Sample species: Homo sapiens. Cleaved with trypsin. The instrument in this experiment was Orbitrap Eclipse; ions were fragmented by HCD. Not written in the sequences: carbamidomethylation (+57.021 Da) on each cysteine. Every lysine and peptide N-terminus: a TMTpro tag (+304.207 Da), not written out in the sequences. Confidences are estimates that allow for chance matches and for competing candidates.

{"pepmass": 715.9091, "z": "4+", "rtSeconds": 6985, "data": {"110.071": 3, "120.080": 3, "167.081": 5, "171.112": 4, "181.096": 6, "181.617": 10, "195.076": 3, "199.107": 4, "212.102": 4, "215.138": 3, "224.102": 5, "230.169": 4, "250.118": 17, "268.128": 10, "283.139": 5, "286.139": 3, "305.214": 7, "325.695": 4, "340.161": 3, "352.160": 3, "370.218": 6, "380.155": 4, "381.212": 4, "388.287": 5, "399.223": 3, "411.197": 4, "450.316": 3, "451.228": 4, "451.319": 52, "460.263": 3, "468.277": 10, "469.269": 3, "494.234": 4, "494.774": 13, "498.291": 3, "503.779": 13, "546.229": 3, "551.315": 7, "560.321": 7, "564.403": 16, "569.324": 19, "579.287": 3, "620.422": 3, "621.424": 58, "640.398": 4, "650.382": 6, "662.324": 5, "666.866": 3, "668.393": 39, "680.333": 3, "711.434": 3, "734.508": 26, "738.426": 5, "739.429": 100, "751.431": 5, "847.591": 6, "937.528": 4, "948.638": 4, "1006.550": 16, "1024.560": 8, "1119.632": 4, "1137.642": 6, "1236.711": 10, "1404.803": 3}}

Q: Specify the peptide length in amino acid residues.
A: Residue count: 21.

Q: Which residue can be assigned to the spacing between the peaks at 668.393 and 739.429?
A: Observed 71.036, residue mass 71.037, matched to alanine (A).

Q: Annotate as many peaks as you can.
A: 451.319 y1 +K, 564.403 y2 +L, 621.424 y3 +G, 734.508 y4 +L, 847.591 y5 +L, 948.638 y6 +T, 468.277 b1 +Y, 569.324 b2 +T, 668.393 b3 +V, 739.429 b4 +A, 937.528 b6 +PT, 1024.560 b7 +S, 1137.642 b8 +L, 1236.711 b9 +V, 551.315 b2-H2O, 650.382 b3-H2O, 1006.550 b7-H2O, 1119.632 b8-H2O, 1404.803 b11-H3PO4, 640.398 a3, 711.434 a4, 171.112 int(VA), 181.096 int(PT-H2O), 199.107 int(PT), 215.138 int(TL), 268.128 int(PTS-H2O), 283.139 int(PGQ), 286.139 int(PTS), 399.223 int(PTSL), 411.197 int(PGQQ), 498.291 int(PTSLV), 305.214 cleaved tag

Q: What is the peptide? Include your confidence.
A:
1. YTVAPTSLVVS[+79.9663]PGQQTLLGLK - 0.98

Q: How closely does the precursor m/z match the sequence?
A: The error is +2.3 ppm, given a calculated m/z of 715.9075.

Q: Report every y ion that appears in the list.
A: y1, y2, y3, y4, y5 and y6.

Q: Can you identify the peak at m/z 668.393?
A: The ion b3 gives the peak at m/z 668.393; it corresponds to the first 3 residues (YTV), charge 1+.

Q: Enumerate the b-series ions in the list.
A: b1, b2, b3, b4, b6, b7, b8 and b9.